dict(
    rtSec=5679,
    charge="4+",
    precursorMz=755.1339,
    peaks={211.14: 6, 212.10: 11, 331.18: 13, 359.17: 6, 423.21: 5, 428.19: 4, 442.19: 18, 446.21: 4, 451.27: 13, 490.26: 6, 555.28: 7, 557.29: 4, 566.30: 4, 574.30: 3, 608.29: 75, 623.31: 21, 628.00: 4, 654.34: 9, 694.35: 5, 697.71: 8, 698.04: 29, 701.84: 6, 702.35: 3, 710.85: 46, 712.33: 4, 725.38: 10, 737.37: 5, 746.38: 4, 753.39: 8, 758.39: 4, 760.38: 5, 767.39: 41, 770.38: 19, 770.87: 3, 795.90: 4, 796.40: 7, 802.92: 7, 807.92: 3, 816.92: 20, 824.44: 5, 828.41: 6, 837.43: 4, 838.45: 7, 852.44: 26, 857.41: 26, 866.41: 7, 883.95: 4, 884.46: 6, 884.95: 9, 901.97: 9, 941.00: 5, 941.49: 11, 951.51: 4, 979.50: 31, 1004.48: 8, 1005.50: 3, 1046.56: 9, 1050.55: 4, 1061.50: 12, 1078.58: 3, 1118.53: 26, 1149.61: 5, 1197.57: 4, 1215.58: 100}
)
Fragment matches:
211.14	int(LP)
212.10	int(PGG)
359.17	int(PGGF)
423.21	b3+
442.19	int(PAGTD)
446.21	int(PGGFS)
451.27	y3+
490.26	b8++
555.28	int(PAGTDL)
566.30	y4+
574.30	b10++
608.29	y11++
623.31	y5+
701.84	b13-H2O++
710.85	b13++
767.39	b14++
770.38	y6+
807.92	b15-H2O++
816.92	b15++
852.44	b16++
857.41	y7+
866.41	b7+
901.97	b17++
941.49	b18-H2O++
951.51	a8+
979.50	b8+
1004.48	y8+
1061.50	y9+
1118.53	y10+
1197.57	y11-H2O+
1215.58	y11+
Peptide: VWHKDEALPAGTDLVAVPGGFSFGDYLR, confident
Mods: none
Calculated monoisotopic mass: 3016.5083 Da
Bonds covered: 17 of 27
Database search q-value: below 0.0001
Protein's organism: Paracoccus denitrificans

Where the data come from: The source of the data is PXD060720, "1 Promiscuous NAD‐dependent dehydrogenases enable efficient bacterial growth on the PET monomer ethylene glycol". Sample source (organism): Paracoccus denitrificans SD1. Sample conditions: material: cells. Digestion: trypsin. How were the spectra acquired? On Orbitrap Exploris 480, using HCD.